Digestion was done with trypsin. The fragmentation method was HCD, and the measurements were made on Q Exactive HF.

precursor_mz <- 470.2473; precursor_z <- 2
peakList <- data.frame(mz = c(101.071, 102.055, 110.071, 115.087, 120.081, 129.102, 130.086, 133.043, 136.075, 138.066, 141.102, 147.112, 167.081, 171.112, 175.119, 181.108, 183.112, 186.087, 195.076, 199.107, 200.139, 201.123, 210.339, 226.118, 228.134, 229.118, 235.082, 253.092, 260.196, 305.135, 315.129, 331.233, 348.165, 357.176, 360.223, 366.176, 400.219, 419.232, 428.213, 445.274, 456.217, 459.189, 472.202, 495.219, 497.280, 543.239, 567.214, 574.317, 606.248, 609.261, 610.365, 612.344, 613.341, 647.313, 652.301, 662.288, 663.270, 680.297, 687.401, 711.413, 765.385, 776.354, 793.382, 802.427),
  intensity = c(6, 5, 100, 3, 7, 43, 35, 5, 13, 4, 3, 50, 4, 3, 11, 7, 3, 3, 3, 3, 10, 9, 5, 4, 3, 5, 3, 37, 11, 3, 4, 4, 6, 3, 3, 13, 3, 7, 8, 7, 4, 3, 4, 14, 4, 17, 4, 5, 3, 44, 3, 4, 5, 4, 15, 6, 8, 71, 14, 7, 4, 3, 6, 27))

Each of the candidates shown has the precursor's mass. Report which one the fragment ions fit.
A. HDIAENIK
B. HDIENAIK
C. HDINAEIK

B; HDIENAIK. Counting the matched b and y ions gives 9 for A, 14 for B and 9 for C.

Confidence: high, 99%
Fragment ions: 102.055 (E immonium) | 110.071 (H immonium) | 129.102 (y_1-H2O) | 130.086 (y_1-NH3) | 147.112 (y_1) | 186.087 (NA internal) | 201.123 (DI-CO internal) | 229.118 (DI internal) | 235.082 (b_2-H2O) | 253.092 (b_2) | 260.196 (y_2) | 305.135 (b_5++) | 315.129 (ENA internal) | 331.233 (y_3) | 348.165 (b_3-H2O) | 357.176 (IEN internal) | 366.176 (b_3) | 428.213 (IENA internal) | 445.274 (y_4) | 472.202 (DIEN internal) | 495.219 (b_4) | 574.317 (y_5) | 609.261 (b_5) | 652.301 (a_6) | 662.288 (b_6-H2O) | 663.270 (b_6-NH3) | 680.297 (b_6) | 687.401 (y_6) | 765.385 (a_7) | 776.354 (b_7-NH3) | 793.382 (b_7) | 802.427 (y_7)